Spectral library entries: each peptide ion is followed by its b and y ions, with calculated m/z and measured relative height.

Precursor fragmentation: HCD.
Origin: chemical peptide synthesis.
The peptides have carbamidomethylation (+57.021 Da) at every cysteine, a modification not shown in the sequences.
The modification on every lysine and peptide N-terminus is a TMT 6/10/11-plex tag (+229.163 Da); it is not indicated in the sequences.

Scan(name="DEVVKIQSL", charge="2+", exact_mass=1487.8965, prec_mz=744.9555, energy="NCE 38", mzs=[132.102,219.134,345.197,347.193,474.240,515.321,571.863,573.308,635.892,672.377,679.408,817.534,916.603,1015.671,1029.635,1142.719,1144.714], intensities=[3,3,48,4,59,100,61,55,93,43,33,24,15,9,6,3,9], ion=["y1","y2","b1","y3","b2","b5^2","b6^2","b3","b7^2","b4","b8^2","y5","y6","y7","b5","b6","y8"])

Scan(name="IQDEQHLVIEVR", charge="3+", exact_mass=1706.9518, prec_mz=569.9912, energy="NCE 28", mzs=[175.119,274.187,433.266,490.754,516.314,547.296,561.817,586.340,596.830,615.382,653.372,715.382,717.893,728.466,843.441,865.525], intensities=[6,53,24,100,29,59,12,35,29,76,12,24,35,47,47,12], ion=["y1","y2","y7^2","b6^2","y4","b7^2","y9^2","b3","b8^2","y5","b9^2","b4","b10^2","y6","b5","y7"])

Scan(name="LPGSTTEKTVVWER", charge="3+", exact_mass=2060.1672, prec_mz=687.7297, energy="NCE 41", mzs=[175.119,304.162,343.254,440.307,490.241,497.328,573.845,584.361,589.309,636.882,638.367,685.408,687.406,688.890,736.940,739.414,782.930,786.474,789.425,811.441,859.967,915.498,944.035,1146.683,1275.726,1376.774,1477.821,1718.927], intensities=[80,8,100,2,15,7,10,9,11,7,4,5,15,10,13,4,5,11,14,7,63,6,4,6,4,3,2,2], ion=["y1","y2","b1","b2","y3","b3","y7^2","b4","y4","b8^2","y8^2","b5","b9^2","y9^2","b10^2","y10^2","y11^2","b11^2","y6","y12^2","y13^2","b7","b13^2","y7","y8","y9","y10","y13"])

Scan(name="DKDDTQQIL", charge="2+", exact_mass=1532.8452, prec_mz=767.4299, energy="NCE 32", mzs=[132.102,245.186,345.197,373.245,466.758,517.282,581.311,645.341,701.883,817.482,932.509,1033.557,1161.615,1189.663,1289.674], intensities=[1,2,4,1,26,3,20,100,39,2,3,2,4,1,2], ion=["y1","y2","b1","y3","b4^2","b5^2","b6^2","b7^2","b8^2","b3","b4","b5","b6","y8","b7"])

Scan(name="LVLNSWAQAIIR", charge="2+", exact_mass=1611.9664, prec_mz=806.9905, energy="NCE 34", mzs=[175.119,343.254,442.323,555.407,669.450,756.482,944.531,1058.574,1171.658,1270.727], intensities=[43,100,71,29,14,29,14,29,29,29], ion=["y1","b1","b2","b3","b4","b5","y8","y9","y10","y11"])

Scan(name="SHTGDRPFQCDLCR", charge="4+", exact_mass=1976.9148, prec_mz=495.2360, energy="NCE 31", mzs=[175.119,227.634,278.158,306.669,317.202,335.150,362.149,364.182,376.531,419.218,442.233,448.234,454.261,508.894,510.903,548.239,563.261,564.293,601.942,626.290,628.323,683.803,708.338,712.314,723.291,727.357,762.838,765.852,822.393,851.350,998.418,1095.471], intensities=[21,38,16,2,15,20,5,3,4,16,7,48,53,3,10,3,37,21,3,15,25,15,2,100,46,2,63,16,2,4,2,7], ion=["y1","b2^2","b3^2","b4^2","b1","y2","y5^2","b5^2","b8^3","b9^3","b6^2","y3","b2","y12^3","b11^3","y8^2","y4","b8^2","b13^3","y9^2","b9^2","y10^2","b10^2","y11^2","y5","b5","y12^2","b11^2","b12^2","y6","y7","y8"])

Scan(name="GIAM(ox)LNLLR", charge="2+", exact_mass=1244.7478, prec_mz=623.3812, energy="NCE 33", mzs=[175.119,287.192,400.276,401.287,471.313,480.289,618.348,628.414,731.432,845.475,846.487,958.559,959.571], intensities=[100,20,27,7,20,13,20,13,7,13,13,13,7], ion=["y1","b1","b2","y3","b3","y8^2","b4","y5","b5","b6","y7","b7","y8"])

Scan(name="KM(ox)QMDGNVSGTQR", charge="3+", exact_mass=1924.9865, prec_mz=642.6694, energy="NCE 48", mzs=[175.119,294.218,303.178,367.735,404.225,431.765,461.247,548.279,554.798,583.309,587.428,640.331,647.347,761.390,818.411,933.438,1064.479,1192.537], intensities=[100,32,17,3,6,4,25,36,7,4,11,8,13,4,85,10,6,4], ion=["y1","b1^2","y2","b2^2","y3","b3^2","y4","y5","b5^2","b6^2","b1","b7^2","y6","y7","y8","y9","y10","y11"])

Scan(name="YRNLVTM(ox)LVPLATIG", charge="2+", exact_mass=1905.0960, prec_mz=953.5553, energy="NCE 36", mzs=[189.123,290.171,361.208,393.234,549.335,562.310,571.345,618.852,663.378,668.386,670.413,716.913,773.455,776.462,808.973,859.497,875.530,976.578,1123.613,1236.697,1335.766], intensities=[10,2,2,1,1,73,11,84,1,100,2,6,13,2,5,4,5,3,5,11,25], ion=["y2","y3","y4","b1","b2","b7^2","y6","b8^2","b3","b9^2","y7","b10^2","b11^2","b4","b12^2","b13^2","b5","b6","b7","b8","b9"])

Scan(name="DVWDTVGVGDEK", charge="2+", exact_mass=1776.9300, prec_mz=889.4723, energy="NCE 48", mzs=[345.197,376.276,444.266,505.318,630.345,677.367,745.372,833.457,846.419], intensities=[100,9,17,8,3,2,16,2,3], ion=["b1","y1","b2","y2","b3","y4","b4","y6","b5"])